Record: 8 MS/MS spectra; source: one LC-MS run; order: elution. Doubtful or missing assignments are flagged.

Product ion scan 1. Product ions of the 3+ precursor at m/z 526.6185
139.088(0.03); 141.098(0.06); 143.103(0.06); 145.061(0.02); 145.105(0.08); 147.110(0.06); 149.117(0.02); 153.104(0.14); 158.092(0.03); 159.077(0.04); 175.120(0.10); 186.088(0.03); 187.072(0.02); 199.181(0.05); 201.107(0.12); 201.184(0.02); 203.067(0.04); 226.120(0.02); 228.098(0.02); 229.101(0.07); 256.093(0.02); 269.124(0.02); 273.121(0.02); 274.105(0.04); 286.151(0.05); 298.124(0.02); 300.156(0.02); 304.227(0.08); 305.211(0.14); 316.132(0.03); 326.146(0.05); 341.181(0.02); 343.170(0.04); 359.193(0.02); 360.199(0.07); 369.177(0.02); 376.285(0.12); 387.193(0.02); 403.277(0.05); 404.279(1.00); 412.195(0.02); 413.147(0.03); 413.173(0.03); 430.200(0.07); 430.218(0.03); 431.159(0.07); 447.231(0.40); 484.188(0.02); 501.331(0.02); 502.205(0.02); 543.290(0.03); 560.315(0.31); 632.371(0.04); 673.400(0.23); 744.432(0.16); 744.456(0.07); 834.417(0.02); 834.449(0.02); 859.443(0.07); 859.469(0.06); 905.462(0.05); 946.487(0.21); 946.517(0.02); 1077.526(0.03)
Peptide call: (+304.21)-VPMSN(+0.98)ALISGQR
Match confidence: confident
Alternative assignments: none
Modifications: an iTRAQ 8-plex tag on the N-terminus and deamidation on N5; Chemical formula: C60[13C]7H116N19[15N]O21S; Precursor error: -13.5 ppm; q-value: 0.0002; Source protein: Catalase (Ahy_A08g037744, A0A445BRP0)
Assignments:
139.088(0.03) (unknown); 141.098(0.06) (unknown); 143.103(0.06) (unknown); 145.061(0.02) (internal SG); 145.105(0.08) (unknown); 147.110(0.06) (unknown); 149.117(0.02) (unknown); 153.104(0.14) (unknown); 158.092(0.03) (y1-NH3); 159.077(0.04) (internal N(+0.98)A-CO); 175.120(0.10) (y1); 186.088(0.03) (internal GQ); 187.072(0.02) (internal N(+0.98)A); 199.181(0.05) (unknown); 201.107(0.12) (internal PM-CO); 201.184(0.02) (unknown); 203.067(0.04) (internal SN(+0.98)); 226.120(0.02) (unknown); 228.098(0.02) (unknown); 229.101(0.07) (internal PM); 256.093(0.02) (unknown); 269.124(0.02) (unknown); 273.121(0.02) (internal SGQ); 274.105(0.04) (unknown); 286.151(0.05) (y2-NH3); 298.124(0.02) (internal PMS-H2O); 300.156(0.02) (internal N(+0.98)AL); 304.227(0.08) (unknown); 305.211(0.14) (tag ion); 316.132(0.03) (internal PMS); 326.146(0.05) (unknown); 341.181(0.02) (unknown); 343.170(0.04) (y3-NH3); 359.193(0.02) (unknown); 360.199(0.07) (y3); 369.177(0.02) (unknown); 376.285(0.12) (a1); 387.193(0.02) (unknown); 403.277(0.05) (unknown); 404.279(1.00) (b1); 412.195(0.02) (unknown); 413.147(0.03) (unknown); 413.173(0.03) (unknown); 430.200(0.07) (y4-NH3); 430.218(0.03) (unknown); 431.159(0.07) (internal PMSN(+0.98)); 447.231(0.40) (y4); 484.188(0.02) (unknown); 501.331(0.02) (b2); 502.205(0.02) (unknown); 543.290(0.03) (y5-NH3); 560.315(0.31) (y5); 632.371(0.04) (b3); 673.400(0.23) (y6); 744.432(0.16) (y7); 744.456(0.07) (unknown); 834.417(0.02) (unknown); 834.449(0.02) (b5); 859.443(0.07) (unknown); 859.469(0.06) (y8); 905.462(0.05) (b6); 946.487(0.21) (y9); 946.517(0.02) (unknown); 1077.526(0.03) (y10)

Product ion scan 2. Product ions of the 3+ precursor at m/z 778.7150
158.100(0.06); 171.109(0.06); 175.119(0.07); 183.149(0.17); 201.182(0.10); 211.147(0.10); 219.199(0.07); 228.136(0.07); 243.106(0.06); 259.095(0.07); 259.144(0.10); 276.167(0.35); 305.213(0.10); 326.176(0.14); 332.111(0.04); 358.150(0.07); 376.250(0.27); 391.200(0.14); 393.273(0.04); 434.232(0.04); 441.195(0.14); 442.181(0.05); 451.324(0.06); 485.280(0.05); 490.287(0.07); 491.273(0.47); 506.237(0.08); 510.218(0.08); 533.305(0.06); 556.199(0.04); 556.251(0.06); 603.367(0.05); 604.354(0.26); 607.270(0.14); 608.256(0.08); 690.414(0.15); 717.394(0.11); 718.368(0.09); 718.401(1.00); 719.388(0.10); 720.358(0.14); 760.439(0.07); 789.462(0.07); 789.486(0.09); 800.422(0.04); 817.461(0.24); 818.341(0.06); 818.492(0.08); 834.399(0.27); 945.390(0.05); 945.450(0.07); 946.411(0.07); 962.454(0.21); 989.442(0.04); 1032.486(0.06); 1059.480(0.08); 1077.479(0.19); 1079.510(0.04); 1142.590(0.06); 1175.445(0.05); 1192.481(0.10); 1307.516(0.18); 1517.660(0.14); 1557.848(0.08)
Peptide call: (+304.21)-ADLNVPLDDN(+0.98)QNITDDTR
Match confidence: probable
Alternative assignments: (+304.21)-ADLNVPLDDNQ(+0.98)NITDDTR (unlikely)
The site of the modification is ambiguous.
Modifications: an iTRAQ 8-plex tag on the N-terminus and deamidation on N10; Chemical formula: C89[13C]7H156N27[15N]O39; Precursor error: -2.5 ppm; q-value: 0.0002
Assignments, taking the likeliest candidate:
158.100(0.06) (unknown); 171.109(0.06) (unknown); 175.119(0.07) (y1); 183.149(0.17) (unknown); 201.182(0.10) (unknown); 211.147(0.10) (unknown); 219.199(0.07) (unknown); 228.136(0.07) (unknown); 243.106(0.06) (internal QN); 259.095(0.07) (unknown); 259.144(0.10) (y2-NH3); 276.167(0.35) (y2); 305.213(0.10) (tag ion); 326.176(0.14) (unknown); 332.111(0.04) (unknown); 358.150(0.07) (unknown); 376.250(0.27) (b1); 391.200(0.14) (y3); 393.273(0.04) (unknown); 434.232(0.04) (unknown); 441.195(0.14) (internal PLDD); 442.181(0.05) (unknown); 451.324(0.06) (unknown); 485.280(0.05) (unknown); 490.287(0.07) (unknown); 491.273(0.47) (b2); 506.237(0.08) (unknown); 510.218(0.08) (unknown); 533.305(0.06) (unknown); 556.199(0.04) (unknown); 556.251(0.06) (unknown); 603.367(0.05) (unknown); 604.354(0.26) (b3); 607.270(0.14) (y5); 608.256(0.08) (unknown); 690.414(0.15) (unknown); 717.394(0.11) (unknown); 718.368(0.09) (unknown); 718.401(1.00) (b4); 719.388(0.10) (unknown); 720.358(0.14) (y6); 760.439(0.07) (unknown); 789.462(0.07) (unknown); 789.486(0.09) (unknown); 800.422(0.04) (unknown); 817.461(0.24) (b5); 818.341(0.06) (unknown); 818.492(0.08) (unknown); 834.399(0.27) (y7); 945.390(0.05) (unknown); 945.450(0.07) (unknown); 946.411(0.07) (unknown); 962.454(0.21) (y8); 989.442(0.04) (unknown); 1032.486(0.06) (unknown); 1059.480(0.08) (y9-H2O); 1077.479(0.19) (y9); 1079.510(0.04) (unknown); 1142.590(0.06) (unknown); 1175.445(0.05) (unknown); 1192.481(0.10) (unknown); 1307.516(0.18) (y11); 1517.660(0.14) (y13); 1557.848(0.08) (unknown)

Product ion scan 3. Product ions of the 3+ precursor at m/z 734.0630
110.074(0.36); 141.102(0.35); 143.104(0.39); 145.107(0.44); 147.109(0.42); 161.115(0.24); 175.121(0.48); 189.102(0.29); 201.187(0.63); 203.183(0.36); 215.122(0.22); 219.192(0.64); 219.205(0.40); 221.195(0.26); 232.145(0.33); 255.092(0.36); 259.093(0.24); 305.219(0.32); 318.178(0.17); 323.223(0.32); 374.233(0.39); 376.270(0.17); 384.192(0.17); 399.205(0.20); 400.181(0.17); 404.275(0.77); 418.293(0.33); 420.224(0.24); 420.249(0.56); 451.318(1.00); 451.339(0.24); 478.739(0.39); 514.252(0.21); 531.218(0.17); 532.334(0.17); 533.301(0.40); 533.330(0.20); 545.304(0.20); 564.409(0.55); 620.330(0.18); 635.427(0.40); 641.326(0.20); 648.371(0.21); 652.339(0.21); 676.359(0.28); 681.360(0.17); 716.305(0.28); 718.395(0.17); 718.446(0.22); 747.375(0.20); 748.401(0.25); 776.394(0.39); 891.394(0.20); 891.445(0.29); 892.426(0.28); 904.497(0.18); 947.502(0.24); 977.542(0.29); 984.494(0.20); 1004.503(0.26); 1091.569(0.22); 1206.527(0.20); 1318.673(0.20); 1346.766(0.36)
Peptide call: (+304.21)-VENEDLSDEDLALK(+304.21) at M+2
Match confidence: confident
Alternative assignments: none
Modifications: an iTRAQ 8-plex tag on the N-terminus and an iTRAQ 8-plex tag on K14; Chemical formula: C80[13C]14H156N22[15N]2O35; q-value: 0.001; Source protein: 26S proteasome non-ATPase regulatory subunit 2 homolog (Ahy_A03g015199, A0A445E060)
Assignments:
110.074(0.36) (unknown); 141.102(0.35) (unknown); 143.104(0.39) (unknown); 145.107(0.44) (unknown); 147.109(0.42) (unknown); 161.115(0.24) (unknown); 175.121(0.48) (unknown); 189.102(0.29) (unknown); 201.187(0.63) (unknown); 203.183(0.36) (unknown); 215.122(0.22) (unknown); 219.192(0.64) (unknown); 219.205(0.40) (unknown); 221.195(0.26) (unknown); 232.145(0.33) (unknown); 255.092(0.36) (unknown); 259.093(0.24) (unknown); 305.219(0.32) (unknown); 318.178(0.17) (unknown); 323.223(0.32) (unknown); 374.233(0.39) (unknown); 376.270(0.17) (unknown); 384.192(0.17) (unknown); 399.205(0.20) (unknown); 400.181(0.17) (unknown); 404.275(0.77) (b1); 418.293(0.33) (unknown); 420.224(0.24) (unknown); 420.249(0.56) (unknown); 451.318(1.00) (y1); 451.339(0.24) (unknown); 478.739(0.39) (unknown); 514.252(0.21) (unknown); 531.218(0.17) (unknown); 532.334(0.17) (unknown); 533.301(0.40) (unknown); 533.330(0.20) (b2); 545.304(0.20) (y7-H2O^2+); 564.409(0.55) (y2); 620.330(0.18) (unknown); 635.427(0.40) (y3); 641.326(0.20) (unknown); 648.371(0.21) (unknown); 652.339(0.21) (unknown); 676.359(0.28) (unknown); 681.360(0.17) (unknown); 716.305(0.28) (unknown); 718.395(0.17) (unknown); 718.446(0.22) (unknown); 747.375(0.20) (unknown); 748.401(0.25) (unknown); 776.394(0.39) (b4); 891.394(0.20) (unknown); 891.445(0.29) (b5); 892.426(0.28) (unknown); 904.497(0.18) (unknown); 947.502(0.24) (unknown); 977.542(0.29) (unknown); 984.494(0.20) (unknown); 1004.503(0.26) (b6); 1091.569(0.22) (b7); 1206.527(0.20) (unknown); 1318.673(0.20) (unknown); 1346.766(0.36) (unknown)

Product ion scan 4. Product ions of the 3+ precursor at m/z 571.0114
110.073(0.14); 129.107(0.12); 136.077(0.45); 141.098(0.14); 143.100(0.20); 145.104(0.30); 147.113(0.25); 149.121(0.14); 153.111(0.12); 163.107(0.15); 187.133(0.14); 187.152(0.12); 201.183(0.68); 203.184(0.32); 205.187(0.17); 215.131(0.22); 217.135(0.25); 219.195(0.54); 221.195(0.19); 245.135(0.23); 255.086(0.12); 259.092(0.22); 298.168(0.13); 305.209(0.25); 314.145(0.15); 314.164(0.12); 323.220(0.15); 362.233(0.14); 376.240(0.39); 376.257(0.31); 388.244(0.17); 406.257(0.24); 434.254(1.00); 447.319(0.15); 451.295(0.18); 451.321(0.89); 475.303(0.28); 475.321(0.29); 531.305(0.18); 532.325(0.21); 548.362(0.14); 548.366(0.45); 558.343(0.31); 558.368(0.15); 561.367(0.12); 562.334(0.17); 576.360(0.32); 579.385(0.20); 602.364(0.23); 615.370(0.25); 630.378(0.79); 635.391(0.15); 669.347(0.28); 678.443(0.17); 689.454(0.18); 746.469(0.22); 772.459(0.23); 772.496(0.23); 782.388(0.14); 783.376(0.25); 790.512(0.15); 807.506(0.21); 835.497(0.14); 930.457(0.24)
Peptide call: (+304.21)-EPVPFSLSPK(+304.21) at M+2
Match confidence: confident
Alternative assignments: none
Modifications: an iTRAQ 8-plex tag on the N-terminus and an iTRAQ 8-plex tag on K10; Chemical formula: C66[13C]14H129N17[15N]2O21; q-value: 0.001
Assignments:
110.073(0.14) (unknown); 129.107(0.12) (unknown); 136.077(0.45) (unknown); 141.098(0.14) (unknown); 143.100(0.20) (unknown); 145.104(0.30) (unknown); 147.113(0.25) (unknown); 149.121(0.14) (unknown); 153.111(0.12) (unknown); 163.107(0.15) (unknown); 187.133(0.14) (unknown); 187.152(0.12) (unknown); 201.183(0.68) (unknown); 203.184(0.32) (unknown); 205.187(0.17) (unknown); 215.131(0.22) (unknown); 217.135(0.25) (unknown); 219.195(0.54) (unknown); 221.195(0.19) (unknown); 245.135(0.23) (unknown); 255.086(0.12) (unknown); 259.092(0.22) (unknown); 298.168(0.13) (unknown); 305.209(0.25) (tag ion); 314.145(0.15) (unknown); 314.164(0.12) (unknown); 323.220(0.15) (unknown); 362.233(0.14) (unknown); 376.240(0.39) (unknown); 376.257(0.31) (unknown); 388.244(0.17) (unknown); 406.257(0.24) (a1); 434.254(1.00) (b1); 447.319(0.15) (unknown); 451.295(0.18) (unknown); 451.321(0.89) (y1); 475.303(0.28) (unknown); 475.321(0.29) (unknown); 531.305(0.18) (b2); 532.325(0.21) (unknown); 548.362(0.14) (unknown); 548.366(0.45) (y2); 558.343(0.31) (unknown); 558.368(0.15) (unknown); 561.367(0.12) (unknown); 562.334(0.17) (unknown); 576.360(0.32) (unknown); 579.385(0.20) (unknown); 602.364(0.23) (unknown); 615.370(0.25) (unknown); 630.378(0.79) (b3); 635.391(0.15) (y3); 669.347(0.28) (unknown); 678.443(0.17) (unknown); 689.454(0.18) (unknown); 746.469(0.22) (unknown); 772.459(0.23) (unknown); 772.496(0.23) (unknown); 782.388(0.14) (unknown); 783.376(0.25) (unknown); 790.512(0.15) (unknown); 807.506(0.21) (unknown); 835.497(0.14) (unknown); 930.457(0.24) (unknown)

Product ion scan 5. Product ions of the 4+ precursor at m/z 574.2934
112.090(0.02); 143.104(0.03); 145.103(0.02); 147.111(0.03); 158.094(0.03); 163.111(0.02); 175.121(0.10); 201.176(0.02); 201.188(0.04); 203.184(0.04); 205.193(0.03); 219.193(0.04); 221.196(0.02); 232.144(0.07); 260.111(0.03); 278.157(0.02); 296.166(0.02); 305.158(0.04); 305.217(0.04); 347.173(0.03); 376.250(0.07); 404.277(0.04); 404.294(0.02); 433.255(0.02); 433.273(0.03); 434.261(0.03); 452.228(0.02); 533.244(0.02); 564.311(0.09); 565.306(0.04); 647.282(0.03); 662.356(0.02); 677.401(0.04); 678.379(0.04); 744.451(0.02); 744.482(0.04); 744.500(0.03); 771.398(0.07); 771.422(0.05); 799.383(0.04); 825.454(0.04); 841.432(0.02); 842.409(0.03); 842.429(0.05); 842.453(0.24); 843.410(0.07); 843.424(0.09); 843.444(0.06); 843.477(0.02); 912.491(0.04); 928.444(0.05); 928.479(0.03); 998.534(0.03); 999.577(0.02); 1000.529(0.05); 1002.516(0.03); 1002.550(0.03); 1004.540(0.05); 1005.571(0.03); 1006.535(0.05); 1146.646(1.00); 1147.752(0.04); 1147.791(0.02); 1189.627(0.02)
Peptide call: (+304.21)-N(+0.98)QNHLPPTLVDLNWN(+0.98)GR
Match confidence: unlikely
Alternative assignments: (+304.21)-NQN(+0.98)HLPPTLVDLNWN(+0.98)GR (unlikely); (+304.21)-NQ(+0.98)NHLPPTLVDLNWN(+0.98)GR (unlikely)
The site of the modification is ambiguous.
Assignments, taking the likeliest candidate:
112.090(0.02) (unknown); 143.104(0.03) (unknown); 145.103(0.02) (unknown); 147.111(0.03) (unknown); 158.094(0.03) (y1-NH3); 163.111(0.02) (unknown); 175.121(0.10) (y1); 201.176(0.02) (unknown); 201.188(0.04) (unknown); 203.184(0.04) (unknown); 205.193(0.03) (unknown); 219.193(0.04) (unknown); 221.196(0.02) (unknown); 232.144(0.07) (y2); 260.111(0.03) (unknown); 278.157(0.02) (unknown); 296.166(0.02) (unknown); 305.158(0.04) (unknown); 305.217(0.04) (tag ion); 347.173(0.03) (y3); 376.250(0.07) (unknown); 404.277(0.04) (unknown); 404.294(0.02) (unknown); 433.255(0.02) (unknown); 433.273(0.03) (unknown); 434.261(0.03) (unknown); 452.228(0.02) (unknown); 533.244(0.02) (y4); 564.311(0.09) (unknown); 565.306(0.04) (unknown); 647.282(0.03) (y5); 662.356(0.02) (b3); 677.401(0.04) (unknown); 678.379(0.04) (unknown); 744.451(0.02) (unknown); 744.482(0.04) (unknown); 744.500(0.03) (unknown); 771.398(0.07) (unknown); 771.422(0.05) (unknown); 799.383(0.04) (unknown); 825.454(0.04) (unknown); 841.432(0.02) (unknown); 842.409(0.03) (unknown); 842.429(0.05) (unknown); 842.453(0.24) (unknown); 843.410(0.07) (unknown); 843.424(0.09) (unknown); 843.444(0.06) (unknown); 843.477(0.02) (unknown); 912.491(0.04) (b5); 928.444(0.05) (unknown); 928.479(0.03) (unknown); 998.534(0.03) (unknown); 999.577(0.02) (unknown); 1000.529(0.05) (unknown); 1002.516(0.03) (unknown); 1002.550(0.03) (unknown); 1004.540(0.05) (unknown); 1005.571(0.03) (unknown); 1006.535(0.05) (unknown); 1146.646(1.00) (unknown); 1147.752(0.04) (unknown); 1147.791(0.02) (unknown); 1189.627(0.02) (b8-H2O)

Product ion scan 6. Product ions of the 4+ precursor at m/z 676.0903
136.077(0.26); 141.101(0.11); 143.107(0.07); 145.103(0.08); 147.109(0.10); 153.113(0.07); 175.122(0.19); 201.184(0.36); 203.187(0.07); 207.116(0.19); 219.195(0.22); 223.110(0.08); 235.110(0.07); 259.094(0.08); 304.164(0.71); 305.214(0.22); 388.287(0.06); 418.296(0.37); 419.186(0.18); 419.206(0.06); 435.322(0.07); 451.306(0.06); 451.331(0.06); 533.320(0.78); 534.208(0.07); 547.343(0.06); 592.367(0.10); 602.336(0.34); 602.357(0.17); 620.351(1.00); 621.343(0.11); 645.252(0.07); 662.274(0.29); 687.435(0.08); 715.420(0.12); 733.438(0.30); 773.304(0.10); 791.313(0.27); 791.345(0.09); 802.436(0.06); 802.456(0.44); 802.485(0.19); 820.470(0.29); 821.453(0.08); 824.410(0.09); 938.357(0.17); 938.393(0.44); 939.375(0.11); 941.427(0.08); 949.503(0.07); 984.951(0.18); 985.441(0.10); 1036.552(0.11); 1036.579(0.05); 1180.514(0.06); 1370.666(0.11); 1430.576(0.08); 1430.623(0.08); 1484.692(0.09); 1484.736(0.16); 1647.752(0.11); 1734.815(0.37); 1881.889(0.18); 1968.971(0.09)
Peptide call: (+304.21)-LDSLSFSYNK(+304.21)FEQDDER
Match confidence: confident
Alternative assignments: none
Modifications: an iTRAQ 8-plex tag on the N-terminus and an iTRAQ 8-plex tag on K10; Chemical formula: C105[13C]14H181N29[15N]2O40; Precursor error: -6.3 ppm; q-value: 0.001; Source protein: Mannose/glucose-binding lectin (B4UWC8)
Assignments:
136.077(0.26) (imm Y); 141.101(0.11) (unknown); 143.107(0.07) (unknown); 145.103(0.08) (unknown); 147.109(0.10) (unknown); 153.113(0.07) (unknown); 175.122(0.19) (y1); 201.184(0.36) (unknown); 203.187(0.07) (unknown); 207.116(0.19) (unknown); 219.195(0.22) (unknown); 223.110(0.08) (unknown); 235.110(0.07) (unknown); 259.094(0.08) (y4-NH3^2+); 304.164(0.71) (y2); 305.214(0.22) (tag ion); 388.287(0.06) (unknown); 418.296(0.37) (b1); 419.186(0.18) (y3); 419.206(0.06) (unknown); 435.322(0.07) (unknown); 451.306(0.06) (unknown); 451.331(0.06) (unknown); 533.320(0.78) (b2); 534.208(0.07) (y4); 547.343(0.06) (unknown); 592.367(0.10) (a3); 602.336(0.34) (b3-H2O); 602.357(0.17) (unknown); 620.351(1.00) (b3); 621.343(0.11) (unknown); 645.252(0.07) (y5-NH3); 662.274(0.29) (y5); 687.435(0.08) (unknown); 715.420(0.12) (b4-H2O); 733.438(0.30) (b4); 773.304(0.10) (y6-H2O); 791.313(0.27) (y6); 791.345(0.09) (unknown); 802.436(0.06) (unknown); 802.456(0.44) (b5-H2O); 802.485(0.19) (unknown); 820.470(0.29) (b5); 821.453(0.08) (unknown); 824.410(0.09) (y10^2+); 938.357(0.17) (unknown); 938.393(0.44) (y7); 939.375(0.11) (unknown); 941.427(0.08) (unknown); 949.503(0.07) (unknown); 984.951(0.18) (y13^2+); 985.441(0.10) (unknown); 1036.552(0.11) (b7-H2O); 1036.579(0.05) (unknown); 1180.514(0.06) (unknown); 1370.666(0.11) (y8); 1430.576(0.08) (unknown); 1430.623(0.08) (unknown); 1484.692(0.09) (unknown); 1484.736(0.16) (y9); 1647.752(0.11) (unknown); 1734.815(0.37) (y11); 1881.889(0.18) (y12); 1968.971(0.09) (unknown)

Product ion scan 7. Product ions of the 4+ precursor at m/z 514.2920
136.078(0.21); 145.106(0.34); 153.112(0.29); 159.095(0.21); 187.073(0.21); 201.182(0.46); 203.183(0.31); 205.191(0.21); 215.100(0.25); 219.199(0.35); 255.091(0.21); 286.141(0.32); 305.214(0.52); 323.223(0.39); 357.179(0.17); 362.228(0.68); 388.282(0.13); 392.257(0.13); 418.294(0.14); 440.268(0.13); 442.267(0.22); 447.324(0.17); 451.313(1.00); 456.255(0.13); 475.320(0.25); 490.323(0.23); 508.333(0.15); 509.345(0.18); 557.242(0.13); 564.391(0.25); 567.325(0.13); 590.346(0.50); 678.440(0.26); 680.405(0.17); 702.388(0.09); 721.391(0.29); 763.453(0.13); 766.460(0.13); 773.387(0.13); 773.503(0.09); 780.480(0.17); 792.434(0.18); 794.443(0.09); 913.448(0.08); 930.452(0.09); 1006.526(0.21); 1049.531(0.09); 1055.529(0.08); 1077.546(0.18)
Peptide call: (+304.21)-GIN(+0.98)MAVDAVVTNLK(+304.21)
Match confidence: confident
Alternative assignments: none
Modifications: an iTRAQ 8-plex tag on the N-terminus, deamidation on N3 and an iTRAQ 8-plex tag on K14; Chemical formula: C76[13C]14H156N22[15N]2O27S; Precursor error: -15.3 ppm; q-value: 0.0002
Assignments:
136.078(0.21) (unknown); 145.106(0.34) (unknown); 153.112(0.29) (unknown); 159.095(0.21) (unknown); 187.073(0.21) (unknown); 201.182(0.46) (unknown); 203.183(0.31) (unknown); 205.191(0.21) (unknown); 215.100(0.25) (unknown); 219.199(0.35) (unknown); 255.091(0.21) (unknown); 286.141(0.32) (internal AVD); 305.214(0.52) (tag ion); 323.223(0.39) (unknown); 357.179(0.17) (internal AVDA); 362.228(0.68) (b1); 388.282(0.13) (unknown); 392.257(0.13) (unknown); 418.294(0.14) (unknown); 440.268(0.13) (unknown); 442.267(0.22) (unknown); 447.324(0.17) (a2); 451.313(1.00) (y1); 456.255(0.13) (unknown); 475.320(0.25) (b2); 490.323(0.23) (unknown); 508.333(0.15) (unknown); 509.345(0.18) (unknown); 557.242(0.13) (unknown); 564.391(0.25) (unknown); 567.325(0.13) (unknown); 590.346(0.50) (b3); 678.440(0.26) (y3); 680.405(0.17) (unknown); 702.388(0.09) (unknown); 721.391(0.29) (b4); 763.453(0.13) (unknown); 766.460(0.13) (unknown); 773.387(0.13) (unknown); 773.503(0.09) (unknown); 780.480(0.17) (unknown); 792.434(0.18) (b5); 794.443(0.09) (unknown); 913.448(0.08) (unknown); 930.452(0.09) (unknown); 1006.526(0.21) (b7); 1049.531(0.09) (unknown); 1055.529(0.08) (unknown); 1077.546(0.18) (b8)

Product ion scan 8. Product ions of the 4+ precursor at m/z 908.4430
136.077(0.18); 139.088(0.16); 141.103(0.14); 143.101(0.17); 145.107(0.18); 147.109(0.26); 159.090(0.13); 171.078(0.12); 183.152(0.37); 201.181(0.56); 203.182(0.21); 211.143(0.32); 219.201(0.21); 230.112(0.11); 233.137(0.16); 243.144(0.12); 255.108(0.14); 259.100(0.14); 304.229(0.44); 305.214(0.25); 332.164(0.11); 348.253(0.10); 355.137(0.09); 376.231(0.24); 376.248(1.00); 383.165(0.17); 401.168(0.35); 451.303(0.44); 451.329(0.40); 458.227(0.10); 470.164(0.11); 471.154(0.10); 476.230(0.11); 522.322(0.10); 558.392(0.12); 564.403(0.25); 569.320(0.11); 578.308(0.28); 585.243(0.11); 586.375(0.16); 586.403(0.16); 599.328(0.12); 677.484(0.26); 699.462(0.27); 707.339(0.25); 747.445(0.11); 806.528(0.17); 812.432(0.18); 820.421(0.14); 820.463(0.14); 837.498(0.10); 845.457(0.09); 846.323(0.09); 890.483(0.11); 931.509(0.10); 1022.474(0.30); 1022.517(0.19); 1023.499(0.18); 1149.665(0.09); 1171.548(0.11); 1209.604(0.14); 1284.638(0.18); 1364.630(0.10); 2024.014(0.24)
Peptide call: (+304.21)-ASDELSDMQTNGVNNDEVEQDDLELLK(+304.21) at M+1
Match confidence: unlikely
Alternative assignments: (+304.21)-ASDELSDMQTN(+0.98)GVNNDEVEQDDLELLK(+304.21) (unlikely); (+304.21)-ASDELSDMQTNGVN(+0.98)NDEVEQDDLELLK(+304.21) (unlikely); (+304.21)-ASDELSDMQTNGVNN(+0.98)DEVEQDDLELLK(+304.21) (unlikely)
Either deamidation, or the instrument picked a heavier isotope.
Source protein: L-arabinokinase (Ahy_A06g030282, A0A445CVT7)
Assignments, taking the likeliest candidate:
136.077(0.18) (unknown); 139.088(0.16) (unknown); 141.103(0.14) (unknown); 143.101(0.17) (unknown); 145.107(0.18) (unknown); 147.109(0.26) (unknown); 159.090(0.13) (unknown); 171.078(0.12) (unknown); 183.152(0.37) (unknown); 201.181(0.56) (unknown); 203.182(0.21) (unknown); 211.143(0.32) (unknown); 219.201(0.21) (unknown); 230.112(0.11) (unknown); 233.137(0.16) (unknown); 243.144(0.12) (unknown); 255.108(0.14) (unknown); 259.100(0.14) (unknown); 304.229(0.44) (unknown); 305.214(0.25) (tag ion); 332.164(0.11) (unknown); 348.253(0.10) (a1); 355.137(0.09) (unknown); 376.231(0.24) (unknown); 376.248(1.00) (b1); 383.165(0.17) (unknown); 401.168(0.35) (unknown); 451.303(0.44) (y5-H2O^2+); 451.329(0.40) (unknown); 458.227(0.10) (unknown); 470.164(0.11) (unknown); 471.154(0.10) (unknown); 476.230(0.11) (unknown); 522.322(0.10) (unknown); 558.392(0.12) (unknown); 564.403(0.25) (y2); 569.320(0.11) (unknown); 578.308(0.28) (b3); 585.243(0.11) (unknown); 586.375(0.16) (unknown); 586.403(0.16) (unknown); 599.328(0.12) (unknown); 677.484(0.26) (y3); 699.462(0.27) (unknown); 707.339(0.25) (b4); 747.445(0.11) (unknown); 806.528(0.17) (y4); 812.432(0.18) (unknown); 820.421(0.14) (b5); 820.463(0.14) (unknown); 837.498(0.10) (unknown); 845.457(0.09) (unknown); 846.323(0.09) (unknown); 890.483(0.11) (unknown); 931.509(0.10) (unknown); 1022.474(0.30) (b7); 1022.517(0.19) (unknown); 1023.499(0.18) (unknown); 1149.665(0.09) (y7); 1171.548(0.11) (unknown); 1209.604(0.14) (unknown); 1284.638(0.18) (unknown); 1364.630(0.10) (b10-H2O); 2024.014(0.24) (unknown)

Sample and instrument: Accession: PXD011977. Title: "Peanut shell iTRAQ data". The sample material stems from Arachis hypogaea. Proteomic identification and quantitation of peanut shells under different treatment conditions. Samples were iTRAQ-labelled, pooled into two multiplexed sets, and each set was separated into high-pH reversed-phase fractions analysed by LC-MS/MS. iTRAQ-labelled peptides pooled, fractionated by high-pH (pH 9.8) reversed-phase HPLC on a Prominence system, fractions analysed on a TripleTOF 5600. Recorded for this sample: run type: fraction series; material: shell; extract: high-pH reversed-phase peptide fraction; itraq channels: mixed treatment conditions. Digestion: trypsin. Data were collected on TripleTOF 5600.